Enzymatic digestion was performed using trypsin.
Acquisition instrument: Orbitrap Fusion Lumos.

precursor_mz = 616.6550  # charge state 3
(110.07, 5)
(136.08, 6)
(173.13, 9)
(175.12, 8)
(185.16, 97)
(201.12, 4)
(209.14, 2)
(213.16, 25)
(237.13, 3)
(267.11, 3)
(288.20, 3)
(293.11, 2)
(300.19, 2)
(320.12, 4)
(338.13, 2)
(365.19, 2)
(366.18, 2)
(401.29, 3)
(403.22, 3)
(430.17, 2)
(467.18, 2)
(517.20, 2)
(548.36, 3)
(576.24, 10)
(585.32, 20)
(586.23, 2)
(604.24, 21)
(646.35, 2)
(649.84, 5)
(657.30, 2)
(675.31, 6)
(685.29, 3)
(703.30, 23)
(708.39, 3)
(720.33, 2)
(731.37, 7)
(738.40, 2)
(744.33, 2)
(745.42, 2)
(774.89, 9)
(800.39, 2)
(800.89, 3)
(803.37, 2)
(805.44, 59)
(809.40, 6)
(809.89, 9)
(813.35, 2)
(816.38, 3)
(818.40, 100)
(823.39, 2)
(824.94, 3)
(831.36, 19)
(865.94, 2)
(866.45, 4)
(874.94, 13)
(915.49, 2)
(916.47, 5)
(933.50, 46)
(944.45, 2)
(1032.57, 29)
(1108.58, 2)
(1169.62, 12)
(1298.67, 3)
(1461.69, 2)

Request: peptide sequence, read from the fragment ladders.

Precursor neutral mass is 1846.943 Da (m/z 616.6550, charge state 3+).

y series | from C-terminus | start H2O + H+ (19.018):
y1 175.12: +156.10 = R
y2 288.20: +113.08 = L/I
y3 401.29: +113.09 = L/I
y4 548.36: +147.07 = F
y5 708.39: +160.03 = C(+57.02)
y6 805.44: +97.05 = P
y7 933.50: +128.06 = Q
y8 1032.57: +99.07 = V
y9 1169.62: +137.05 = H
y10 1298.67: +129.05 = E
Mass difference, last y ion to MH+: 549.28 = a stretch that the mass alone does not identify

The b-ion series, read from the N-terminus, with a start of 1.007 (one proton):
b2 213.16: +212.15 = possibly L/I + V (order not shown)
b3 300.19: +87.03 = S
b ion 816.38: +516.19 = a stretch that the mass alone does not identify

b 300.19 plus y 1298.67 differs from the neutral mass plus two protons by 250.10 = possibly S + Y (order not shown)

Sequence with mass gaps: (212.15 Da)S(250.10 Da)EHVQPC[Carbamidomethyl]FLLR. Read L as L or I.

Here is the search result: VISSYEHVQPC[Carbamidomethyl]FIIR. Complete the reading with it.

- VI: calculated 212.152, observed 212.15
- SY: calculated 250.095, observed 250.10
The whole peptide comes to 1846.940 Da, against 1846.943 measured.

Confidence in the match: 99%
Interpreted peaks: 818.40 (y_13²⁺), 185.16 (a_2), 805.44 (y_6), 933.50 (y_7), 1032.57 (y_8), 213.16 (b_2), 585.32 (y_9²⁺), 874.94 (y_14²⁺), 1169.62 (y_9), 774.89 (y_12²⁺), 809.89 (y_13-NH3²⁺), 173.13 (int IS-CO), 175.12 (y_1), 731.37 (y_11²⁺), 809.40 (y_13-H2O²⁺), 136.08 (Imm-Y), 110.07 (Imm-H), 916.47 (y_7-NH3), 649.84 (y_10²⁺), 320.12 (int SSY-H2O), 201.12 (int IS), 866.45 (y_14-H2O²⁺ isotope), 237.13 (int HV), 548.36 (y_4), 1298.67 (y_10), 267.11 (int EH), 708.39 (y_5), 288.20 (y_2), 403.22 (y_6²⁺), 401.29 (y_3), 816.38 (b_7), 430.17 (int YEH), 865.94 (y_14-H2O²⁺), 365.19 (int HVQ), 209.14 (int HV-CO), 467.18 (int SSYE), 517.20 (int SYEH), 293.11 (int YE), 300.19 (b_3), 338.13 (int SSY), 366.18 (int EHV)